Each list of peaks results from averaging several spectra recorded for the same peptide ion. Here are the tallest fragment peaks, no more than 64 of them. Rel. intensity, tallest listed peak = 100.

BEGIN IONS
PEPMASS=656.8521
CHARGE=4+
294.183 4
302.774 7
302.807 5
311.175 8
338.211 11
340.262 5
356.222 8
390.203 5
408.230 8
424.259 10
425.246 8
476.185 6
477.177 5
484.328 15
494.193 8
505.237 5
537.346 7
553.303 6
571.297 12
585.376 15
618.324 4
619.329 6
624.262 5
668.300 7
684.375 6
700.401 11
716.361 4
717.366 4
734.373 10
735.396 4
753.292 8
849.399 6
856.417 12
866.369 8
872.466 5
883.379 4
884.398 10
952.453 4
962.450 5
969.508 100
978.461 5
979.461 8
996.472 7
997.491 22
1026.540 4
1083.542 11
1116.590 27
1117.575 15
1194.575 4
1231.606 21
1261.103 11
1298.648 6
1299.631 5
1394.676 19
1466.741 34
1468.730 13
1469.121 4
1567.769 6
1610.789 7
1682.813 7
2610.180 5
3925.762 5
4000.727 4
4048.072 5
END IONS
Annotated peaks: [(294.183, "y2"), (408.230, "y3"), (571.297, "y4"), (684.375, "y5"), (856.417, "y7"), (969.508, "y8"), (1026.540, "y9"), (1083.542, "y10"), (1298.648, "y12"), (1466.741, "y14"), (1567.769, "y15"), (952.453, "y8-NH3"), (505.237, "y9-NH3^2+"), (1194.575, "y11-NH3"), (700.401, "b6-NH3"), (340.262, "internal ILI"), (1299.631, "y12 isotope")]
Best hit: M(ox)KTARILINTPASQGGIGDLYNFK - high, 90%
Elemental formula: C116H190N32O35S
Calculated monoisotopic mass: 2623.3792 Da
Explained intensity: 37%
Taxon: Escherichia coli
Order not shown by the fragments: M1-N9, P11-A12, S13-Q14, G18-D19, F23-K24

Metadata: Taxon: Escherichia coli. The spectra were recorded with HCD fragmentation.